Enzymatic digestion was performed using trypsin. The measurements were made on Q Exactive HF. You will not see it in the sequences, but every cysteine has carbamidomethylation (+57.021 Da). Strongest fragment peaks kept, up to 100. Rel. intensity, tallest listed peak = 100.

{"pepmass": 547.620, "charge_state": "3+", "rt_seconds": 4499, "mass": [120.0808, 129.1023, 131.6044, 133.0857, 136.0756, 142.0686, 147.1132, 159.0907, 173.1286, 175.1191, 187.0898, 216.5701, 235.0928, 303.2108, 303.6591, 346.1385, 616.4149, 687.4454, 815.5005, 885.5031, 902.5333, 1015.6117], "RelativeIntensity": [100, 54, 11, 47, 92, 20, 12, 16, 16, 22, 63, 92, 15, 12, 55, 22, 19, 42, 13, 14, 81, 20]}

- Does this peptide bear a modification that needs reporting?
  None to report.

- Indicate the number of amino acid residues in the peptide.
  Residue count: 14.

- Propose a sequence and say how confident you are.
  MMDTFLSQASLIRK
Confidence: 99%

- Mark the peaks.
  immonium F 120.0808, y(1)-H2O 129.1023, y(1) 147.1132, a(2) 235.0928, y(2) 303.2108, y(5) 616.4149, y(6) 687.4454, y(7) 815.5005, y(8)-NH3 885.5031, y(8) 902.5333, y(9) 1015.6117

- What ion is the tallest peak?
  m/z 120.0808 is identified as immonium F, representing the immonium ion of phenylalanine.

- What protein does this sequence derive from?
  GntR family transcriptional regulator (IGS65_002930, A0AAX1K4J9), residues 118 to 131.

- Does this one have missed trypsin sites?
  1 skipped, after R13.